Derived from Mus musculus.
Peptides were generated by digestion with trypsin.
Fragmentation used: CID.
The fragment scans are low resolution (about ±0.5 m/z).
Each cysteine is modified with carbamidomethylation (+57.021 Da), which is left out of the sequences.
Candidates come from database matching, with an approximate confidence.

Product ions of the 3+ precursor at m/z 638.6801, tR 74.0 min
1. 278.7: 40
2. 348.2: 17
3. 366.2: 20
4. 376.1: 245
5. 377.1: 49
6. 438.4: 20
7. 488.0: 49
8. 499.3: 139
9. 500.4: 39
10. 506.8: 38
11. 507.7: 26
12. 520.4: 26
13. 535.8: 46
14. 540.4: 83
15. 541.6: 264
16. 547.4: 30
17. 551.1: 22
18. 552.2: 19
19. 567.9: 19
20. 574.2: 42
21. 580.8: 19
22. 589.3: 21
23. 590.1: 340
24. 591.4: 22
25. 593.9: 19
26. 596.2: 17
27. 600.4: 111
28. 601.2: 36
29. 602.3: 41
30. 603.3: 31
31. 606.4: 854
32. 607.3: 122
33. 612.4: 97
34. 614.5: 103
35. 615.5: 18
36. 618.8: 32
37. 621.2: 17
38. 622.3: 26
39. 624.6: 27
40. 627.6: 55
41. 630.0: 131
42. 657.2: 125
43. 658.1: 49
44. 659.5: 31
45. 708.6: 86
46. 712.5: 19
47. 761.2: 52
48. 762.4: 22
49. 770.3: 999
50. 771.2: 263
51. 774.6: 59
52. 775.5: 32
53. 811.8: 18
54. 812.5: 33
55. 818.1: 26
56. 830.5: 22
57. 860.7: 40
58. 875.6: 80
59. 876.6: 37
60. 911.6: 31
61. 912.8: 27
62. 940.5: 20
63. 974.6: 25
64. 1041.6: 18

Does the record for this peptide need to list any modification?
Yes, this peptide carries phosphorylation on T3.

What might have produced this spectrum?
1) PPT[Phospho]PEPLKVTFKPQVR, almost certain, 99%

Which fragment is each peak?
376.1 → b3
377.1 → b3 13C
488.0 → y8^2
499.3 → y4
500.4 → y4 13C
520.4 → b9^2
602.3 → b5
606.4 → precursor-98^3
627.6 → y5
657.2 → y11^2
659.5 → b12-98^2
708.6 → b12^2
770.3 → y13^2
774.6 → y6
775.5 → y6 13C
812.5 → b7
875.6 → y7
876.6 → y7 13C
940.5 → b8
974.6 → y8

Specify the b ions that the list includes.
b3, b5, b7, b8, b9 and b12.